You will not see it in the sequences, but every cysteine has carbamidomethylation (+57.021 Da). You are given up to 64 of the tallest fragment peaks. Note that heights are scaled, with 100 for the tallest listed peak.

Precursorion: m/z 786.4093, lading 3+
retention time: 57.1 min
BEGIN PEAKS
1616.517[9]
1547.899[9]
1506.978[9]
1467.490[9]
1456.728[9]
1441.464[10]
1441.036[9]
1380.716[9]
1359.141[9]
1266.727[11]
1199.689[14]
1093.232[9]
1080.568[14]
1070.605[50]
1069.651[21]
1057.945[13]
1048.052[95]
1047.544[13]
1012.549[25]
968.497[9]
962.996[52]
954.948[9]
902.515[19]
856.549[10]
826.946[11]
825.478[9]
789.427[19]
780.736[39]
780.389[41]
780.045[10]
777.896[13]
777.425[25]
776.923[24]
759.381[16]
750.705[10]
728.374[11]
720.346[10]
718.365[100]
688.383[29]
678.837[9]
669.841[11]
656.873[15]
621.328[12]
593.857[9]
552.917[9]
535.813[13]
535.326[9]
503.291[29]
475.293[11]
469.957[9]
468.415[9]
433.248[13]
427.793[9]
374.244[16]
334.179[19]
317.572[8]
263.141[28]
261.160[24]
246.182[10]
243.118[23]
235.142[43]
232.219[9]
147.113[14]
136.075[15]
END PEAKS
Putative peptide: YVAVCNPLHDSTVLTPACIVK
ID confidence: fairly high, 90%
Modified residues: only the fixed ones
Elemental formula: C104H169N27O31S2
Theoretical neutral mass: 2356.1919 Da
Matched intensity: 35%
Precursor neutral mass: 2356.206 Da
Explained peaks: 136.075 imm(Y) | 147.113 y1 | 235.142 a2 | 246.182 y2 | 263.141 b2 | 334.179 b3 | 433.248 b4 | 720.346 b13-NH3++ | 777.425 y14++ | 780.389 p-H2O+++ | 780.736 p-NH3+++ | 962.996 y17++ | 1048.052 y19++ | 1456.728 b13

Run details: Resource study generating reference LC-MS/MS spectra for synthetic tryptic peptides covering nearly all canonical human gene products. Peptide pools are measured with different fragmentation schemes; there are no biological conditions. Conditions of this sample: run type: standard. Precursors were fragmented using HCD. No biological sample was used; the peptides were synthesised.